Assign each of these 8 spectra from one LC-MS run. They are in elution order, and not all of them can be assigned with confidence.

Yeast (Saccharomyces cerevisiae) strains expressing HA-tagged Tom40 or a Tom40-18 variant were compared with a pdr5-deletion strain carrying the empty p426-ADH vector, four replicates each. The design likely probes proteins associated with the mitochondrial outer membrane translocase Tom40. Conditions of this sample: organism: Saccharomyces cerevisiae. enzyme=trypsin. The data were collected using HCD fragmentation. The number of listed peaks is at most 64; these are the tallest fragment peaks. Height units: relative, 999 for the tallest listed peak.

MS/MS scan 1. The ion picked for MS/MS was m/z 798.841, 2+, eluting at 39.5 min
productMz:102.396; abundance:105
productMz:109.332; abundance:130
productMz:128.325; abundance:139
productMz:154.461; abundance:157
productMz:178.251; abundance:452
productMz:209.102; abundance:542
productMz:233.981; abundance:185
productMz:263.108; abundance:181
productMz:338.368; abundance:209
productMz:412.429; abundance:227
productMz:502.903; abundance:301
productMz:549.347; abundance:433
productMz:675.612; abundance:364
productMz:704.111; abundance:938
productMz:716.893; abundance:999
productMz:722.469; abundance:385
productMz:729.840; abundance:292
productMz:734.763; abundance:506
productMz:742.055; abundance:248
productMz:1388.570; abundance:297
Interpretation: AHSC[+71.0371]NNSSYVDSNK
Match probability: 0.60
Other candidates: something unlisted (prob. 0.40)
Observed mass: 1595.667 Da
Interpreted peaks: 1388.570 is y12+; 209.102 is b2+

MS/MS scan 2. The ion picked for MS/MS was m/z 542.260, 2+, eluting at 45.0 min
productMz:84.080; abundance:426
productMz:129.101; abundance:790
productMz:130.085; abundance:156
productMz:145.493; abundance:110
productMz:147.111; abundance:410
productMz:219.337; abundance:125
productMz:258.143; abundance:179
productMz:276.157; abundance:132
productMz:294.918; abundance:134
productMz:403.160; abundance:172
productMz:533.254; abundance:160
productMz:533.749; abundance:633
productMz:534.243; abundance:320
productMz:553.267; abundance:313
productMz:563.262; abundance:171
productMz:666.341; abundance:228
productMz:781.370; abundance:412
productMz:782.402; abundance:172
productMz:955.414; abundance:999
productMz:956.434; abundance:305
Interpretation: KC[+71.0371]DIYNEK
Match probability: 0.90
Observed mass: 1082.505 Da
Interpreted peaks: 147.111 is y1+; 276.157 is y2+; 553.267 is y4+; 666.341 is y5+; 781.370 is y6+; 955.414 is y7+; 129.101 is y1-H2O+; 130.085 is y1-NH3+; 258.143 is y2-H2O+; 533.254 is precursor-H2O++; 533.749 is precursor-NH3++; 403.160 is internal C[+71.0371]DI; 84.080 is imm(K-NH3)

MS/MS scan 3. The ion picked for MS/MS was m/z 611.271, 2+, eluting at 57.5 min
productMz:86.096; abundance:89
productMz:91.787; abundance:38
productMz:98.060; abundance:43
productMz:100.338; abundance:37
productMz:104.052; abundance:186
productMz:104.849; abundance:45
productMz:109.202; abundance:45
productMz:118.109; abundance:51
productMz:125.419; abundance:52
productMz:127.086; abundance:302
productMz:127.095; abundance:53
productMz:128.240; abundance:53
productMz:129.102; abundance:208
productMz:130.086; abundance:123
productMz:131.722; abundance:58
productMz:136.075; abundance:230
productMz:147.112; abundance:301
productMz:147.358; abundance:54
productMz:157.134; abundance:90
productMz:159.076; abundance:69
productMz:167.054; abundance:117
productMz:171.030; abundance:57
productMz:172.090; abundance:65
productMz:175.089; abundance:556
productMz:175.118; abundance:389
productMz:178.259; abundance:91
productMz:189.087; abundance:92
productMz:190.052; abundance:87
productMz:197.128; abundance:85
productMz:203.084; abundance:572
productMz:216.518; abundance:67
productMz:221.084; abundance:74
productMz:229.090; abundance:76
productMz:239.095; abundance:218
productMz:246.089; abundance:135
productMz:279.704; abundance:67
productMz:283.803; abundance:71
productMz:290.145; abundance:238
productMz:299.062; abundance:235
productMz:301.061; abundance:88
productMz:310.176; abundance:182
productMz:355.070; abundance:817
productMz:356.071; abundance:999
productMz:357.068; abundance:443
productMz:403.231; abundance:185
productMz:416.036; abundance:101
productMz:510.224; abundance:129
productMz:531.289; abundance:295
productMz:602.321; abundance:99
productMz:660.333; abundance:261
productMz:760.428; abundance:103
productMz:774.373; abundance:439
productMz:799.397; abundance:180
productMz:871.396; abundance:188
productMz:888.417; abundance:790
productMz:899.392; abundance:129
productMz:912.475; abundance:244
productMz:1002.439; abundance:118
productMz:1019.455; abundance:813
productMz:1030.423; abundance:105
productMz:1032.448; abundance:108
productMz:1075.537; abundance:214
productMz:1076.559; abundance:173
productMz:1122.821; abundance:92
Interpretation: AMMNNEQIDR
Match probability: 0.99
Elemental formula: C47H80N16O18S2; Cleavages seen: 8 of 9; Observed mass: 1220.527 Da
Interpreted peaks: 175.118 is y1+; 290.145 is y2+; 403.231 is y3+; 531.289 is y4+; 660.333 is y5+; 774.373 is y6+; 888.417 is y7+; 1019.455 is y8+; 203.084 is b2+; 871.396 is y7-NH3+; 1002.439 is y8-NH3+; 175.089 is a2+; 246.089 is internal MN; 86.096 is imm(L/I); 104.052 is imm(M)

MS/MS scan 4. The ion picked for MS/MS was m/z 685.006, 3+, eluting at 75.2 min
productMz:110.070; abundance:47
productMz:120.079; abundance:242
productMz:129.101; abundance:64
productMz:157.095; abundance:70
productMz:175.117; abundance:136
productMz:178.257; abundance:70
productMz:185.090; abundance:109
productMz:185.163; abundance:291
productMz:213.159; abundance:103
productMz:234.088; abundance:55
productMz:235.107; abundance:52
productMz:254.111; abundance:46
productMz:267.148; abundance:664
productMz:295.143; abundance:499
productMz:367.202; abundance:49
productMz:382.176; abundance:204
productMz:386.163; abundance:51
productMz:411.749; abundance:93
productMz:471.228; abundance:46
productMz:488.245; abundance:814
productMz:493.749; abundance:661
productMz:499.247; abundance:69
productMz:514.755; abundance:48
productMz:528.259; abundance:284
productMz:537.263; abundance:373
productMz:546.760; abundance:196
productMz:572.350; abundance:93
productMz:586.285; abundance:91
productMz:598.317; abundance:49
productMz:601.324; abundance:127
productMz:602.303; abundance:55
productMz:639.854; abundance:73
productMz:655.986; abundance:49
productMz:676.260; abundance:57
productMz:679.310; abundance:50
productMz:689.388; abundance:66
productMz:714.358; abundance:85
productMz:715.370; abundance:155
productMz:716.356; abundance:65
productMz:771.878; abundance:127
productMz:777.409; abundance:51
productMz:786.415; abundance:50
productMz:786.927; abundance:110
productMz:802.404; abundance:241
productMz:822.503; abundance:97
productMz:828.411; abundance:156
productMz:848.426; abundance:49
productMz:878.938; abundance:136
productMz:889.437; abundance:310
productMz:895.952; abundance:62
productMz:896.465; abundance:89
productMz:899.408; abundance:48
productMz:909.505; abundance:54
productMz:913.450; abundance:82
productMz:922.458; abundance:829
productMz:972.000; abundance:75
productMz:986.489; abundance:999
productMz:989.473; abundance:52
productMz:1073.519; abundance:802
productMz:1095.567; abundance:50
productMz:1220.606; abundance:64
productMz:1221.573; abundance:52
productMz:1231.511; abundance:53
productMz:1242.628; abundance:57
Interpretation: SC[+71.0371]GYGHVGDGNIHLNIAVR
Match probability: 0.90
Observed mass: 2051.996 Da
Interpreted peaks: 175.117 is y1+; 572.350 is y5+; 822.503 is y7+; 411.749 is y7++; 639.854 is y12++; 689.388 is y13++; 786.415 is y15++; 896.465 is y17++; 676.260 is b6+; 1231.511 is b12+; 777.409 is y15-H2O++; 234.088 is a2+; 110.070 is imm(H)

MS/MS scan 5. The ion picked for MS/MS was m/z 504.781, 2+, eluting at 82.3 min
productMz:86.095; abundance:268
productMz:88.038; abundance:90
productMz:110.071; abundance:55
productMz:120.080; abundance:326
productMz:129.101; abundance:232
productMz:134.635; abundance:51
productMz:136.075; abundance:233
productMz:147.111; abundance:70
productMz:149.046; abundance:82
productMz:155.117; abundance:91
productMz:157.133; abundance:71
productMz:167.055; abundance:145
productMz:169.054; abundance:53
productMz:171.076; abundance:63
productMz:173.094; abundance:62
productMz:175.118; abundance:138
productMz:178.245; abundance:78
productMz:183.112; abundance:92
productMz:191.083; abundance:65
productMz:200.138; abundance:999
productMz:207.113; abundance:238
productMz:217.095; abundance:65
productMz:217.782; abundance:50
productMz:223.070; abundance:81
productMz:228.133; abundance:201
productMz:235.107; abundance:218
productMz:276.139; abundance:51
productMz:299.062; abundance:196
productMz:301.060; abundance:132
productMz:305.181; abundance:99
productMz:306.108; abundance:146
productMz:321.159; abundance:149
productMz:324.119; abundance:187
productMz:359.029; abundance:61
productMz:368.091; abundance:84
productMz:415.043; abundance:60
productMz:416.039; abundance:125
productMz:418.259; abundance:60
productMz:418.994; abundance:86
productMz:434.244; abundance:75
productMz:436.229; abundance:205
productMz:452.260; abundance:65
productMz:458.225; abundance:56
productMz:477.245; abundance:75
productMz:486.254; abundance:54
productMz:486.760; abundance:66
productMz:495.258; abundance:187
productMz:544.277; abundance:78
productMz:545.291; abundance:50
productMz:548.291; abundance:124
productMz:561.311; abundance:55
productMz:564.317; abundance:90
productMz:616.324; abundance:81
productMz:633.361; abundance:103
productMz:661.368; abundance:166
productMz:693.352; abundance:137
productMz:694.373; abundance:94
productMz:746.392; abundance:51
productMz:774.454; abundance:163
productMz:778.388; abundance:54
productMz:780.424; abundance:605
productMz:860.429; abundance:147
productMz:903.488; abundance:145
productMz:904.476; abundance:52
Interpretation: AYLLNIC[+71.0371]K
Match probability: 0.90
Observed mass: 1007.547 Da
Interpreted peaks: 147.111 is y1+; 321.159 is y2+; 434.244 is y3+; 548.291 is y4+; 661.368 is y5+; 774.454 is y6+; 235.107 is b2+; 129.101 is y1-H2O+; 217.095 is b2-H2O+; 207.113 is a2+; 86.095 is imm(L/I); 136.075 is imm(Y)

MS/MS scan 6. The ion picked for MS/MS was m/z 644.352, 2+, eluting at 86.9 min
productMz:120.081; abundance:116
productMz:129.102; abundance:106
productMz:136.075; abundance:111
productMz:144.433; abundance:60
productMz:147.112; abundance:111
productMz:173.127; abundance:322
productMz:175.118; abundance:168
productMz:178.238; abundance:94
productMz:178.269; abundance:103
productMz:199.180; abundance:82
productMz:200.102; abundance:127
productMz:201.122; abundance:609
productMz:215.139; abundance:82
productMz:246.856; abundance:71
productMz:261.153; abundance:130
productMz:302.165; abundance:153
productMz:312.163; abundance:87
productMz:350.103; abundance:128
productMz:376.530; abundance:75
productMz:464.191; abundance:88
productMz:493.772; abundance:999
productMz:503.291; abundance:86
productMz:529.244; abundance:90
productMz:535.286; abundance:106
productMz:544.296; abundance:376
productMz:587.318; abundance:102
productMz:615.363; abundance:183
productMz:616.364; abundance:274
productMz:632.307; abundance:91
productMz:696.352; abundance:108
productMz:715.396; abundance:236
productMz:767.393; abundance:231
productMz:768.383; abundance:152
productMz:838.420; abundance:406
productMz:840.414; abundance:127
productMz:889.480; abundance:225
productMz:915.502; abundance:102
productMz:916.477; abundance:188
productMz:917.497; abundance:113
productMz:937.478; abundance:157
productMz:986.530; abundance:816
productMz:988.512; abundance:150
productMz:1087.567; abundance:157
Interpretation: SLTPC[+71.0371]VLELGGK
Match probability: 0.90
Observed mass: 1286.689 Da
Interpreted peaks: 147.112 is y1+; 261.153 is y3+; 503.291 is y5+; 616.364 is y6+; 889.480 is y8+; 986.530 is y9+; 493.772 is y9++; 1087.567 is y10+; 544.296 is y10++; 201.122 is b2+; 129.102 is y1-H2O+; 535.286 is y10-H2O++; 173.127 is a2+; 215.139 is internal LT

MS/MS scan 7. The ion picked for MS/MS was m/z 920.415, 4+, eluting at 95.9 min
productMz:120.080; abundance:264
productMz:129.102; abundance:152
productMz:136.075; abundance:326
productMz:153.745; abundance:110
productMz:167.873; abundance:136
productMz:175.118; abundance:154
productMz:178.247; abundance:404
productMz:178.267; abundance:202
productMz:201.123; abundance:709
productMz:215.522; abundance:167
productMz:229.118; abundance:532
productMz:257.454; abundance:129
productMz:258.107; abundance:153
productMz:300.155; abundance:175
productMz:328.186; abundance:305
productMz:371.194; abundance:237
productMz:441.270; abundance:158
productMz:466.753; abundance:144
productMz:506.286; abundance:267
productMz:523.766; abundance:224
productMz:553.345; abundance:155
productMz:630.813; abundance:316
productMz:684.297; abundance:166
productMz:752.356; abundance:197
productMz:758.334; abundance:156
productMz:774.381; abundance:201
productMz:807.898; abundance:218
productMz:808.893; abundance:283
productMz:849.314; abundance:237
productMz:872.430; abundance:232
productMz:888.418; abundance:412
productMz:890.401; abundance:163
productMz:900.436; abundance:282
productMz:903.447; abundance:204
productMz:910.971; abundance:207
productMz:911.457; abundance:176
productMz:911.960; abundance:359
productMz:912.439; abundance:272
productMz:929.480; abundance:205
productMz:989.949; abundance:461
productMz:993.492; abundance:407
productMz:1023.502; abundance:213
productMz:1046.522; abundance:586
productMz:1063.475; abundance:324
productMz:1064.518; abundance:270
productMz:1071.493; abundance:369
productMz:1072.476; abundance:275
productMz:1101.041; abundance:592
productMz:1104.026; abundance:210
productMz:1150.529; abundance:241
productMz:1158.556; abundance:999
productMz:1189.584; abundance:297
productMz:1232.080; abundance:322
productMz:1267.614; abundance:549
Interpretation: LSENEAMIYTNDGVYGNMNC[+71.0371]ILFDHQEPHPR
Match probability: 0.60
Other candidates: something unlisted (prob. 0.40)
Observed mass: 3677.631 Da
Interpreted peaks: 175.118 is y1+; 506.286 is y4+; 900.436 is y7+; 989.949 is y16++; 1071.493 is y17++; 201.123 is b2+; 888.418 is b8+; 120.080 is imm(F); 136.075 is imm(Y)

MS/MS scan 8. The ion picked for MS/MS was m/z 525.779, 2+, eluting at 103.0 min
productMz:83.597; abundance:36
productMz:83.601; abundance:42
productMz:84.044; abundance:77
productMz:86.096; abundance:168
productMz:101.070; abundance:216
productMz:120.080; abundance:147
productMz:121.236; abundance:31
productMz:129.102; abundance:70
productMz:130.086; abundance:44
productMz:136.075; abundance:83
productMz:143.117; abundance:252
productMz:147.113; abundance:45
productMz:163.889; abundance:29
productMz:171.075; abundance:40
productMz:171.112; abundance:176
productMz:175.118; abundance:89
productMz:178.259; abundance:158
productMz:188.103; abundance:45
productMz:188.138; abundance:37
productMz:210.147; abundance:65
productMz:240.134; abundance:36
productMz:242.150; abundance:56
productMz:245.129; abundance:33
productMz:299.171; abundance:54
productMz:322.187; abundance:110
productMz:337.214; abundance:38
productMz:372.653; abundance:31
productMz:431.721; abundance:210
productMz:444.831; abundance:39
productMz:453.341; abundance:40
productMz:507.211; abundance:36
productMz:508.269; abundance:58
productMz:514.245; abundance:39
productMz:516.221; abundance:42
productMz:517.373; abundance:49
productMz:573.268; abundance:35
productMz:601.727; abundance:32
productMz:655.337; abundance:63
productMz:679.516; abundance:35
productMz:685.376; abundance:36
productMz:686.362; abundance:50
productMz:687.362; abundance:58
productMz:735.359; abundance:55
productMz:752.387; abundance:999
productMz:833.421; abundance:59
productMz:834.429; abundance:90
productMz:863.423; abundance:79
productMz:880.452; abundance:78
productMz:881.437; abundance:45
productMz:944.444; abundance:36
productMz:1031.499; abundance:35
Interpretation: GLQPFWFR
Match probability: 0.99
Elemental formula: C53H71N13O10; Cleavages seen: 6 of 7; Observed mass: 1049.543 Da
Interpreted peaks: 175.118 is y1+; 322.187 is y2+; 508.269 is y3+; 655.337 is y4+; 752.387 is y5+; 880.452 is y6+; 171.112 is b2+; 299.171 is b3+; 735.359 is y5-NH3+; 863.423 is y6-NH3+; 143.117 is a2+; 242.150 is internal LQ; 245.129 is internal PF; 84.044 is imm(Q-NH3); 86.096 is imm(L/I); 101.070 is imm(Q); 120.080 is imm(F)